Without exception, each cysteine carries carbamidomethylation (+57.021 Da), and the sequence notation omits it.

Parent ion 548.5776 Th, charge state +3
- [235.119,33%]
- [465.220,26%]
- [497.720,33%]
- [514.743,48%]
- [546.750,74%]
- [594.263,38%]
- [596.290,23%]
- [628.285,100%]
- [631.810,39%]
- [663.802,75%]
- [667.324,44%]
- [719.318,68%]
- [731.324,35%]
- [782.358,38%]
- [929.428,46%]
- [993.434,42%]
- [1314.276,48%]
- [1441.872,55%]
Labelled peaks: 628.285 y10²⁺; 663.802 y11²⁺; 546.750 y9²⁺; 719.318 y12-H2O²⁺; 929.428 y8-CH4SO; 993.434 y8; 594.263 y5; 782.358 y7-CH4SO; 731.324 y6
Best match: STEAYVFDHSNM(ox)AR
Estimated confidence: 0.90
PTMs: oxidation on M12 | Share of listed intensity explained: 60% | Order not fixed by the main ion series: S1-E3, F7-D8, S10-R14

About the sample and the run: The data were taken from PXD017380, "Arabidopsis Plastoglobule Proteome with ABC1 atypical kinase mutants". Source organism: Arabidopsis thaliana. Conditions of this sample: strain: Col-0; time: 2.5 weeks growth; medium: soil, 16 hour photoperiod. Protein cleavage by trypsin. Acquisition instrument: Q Exactive.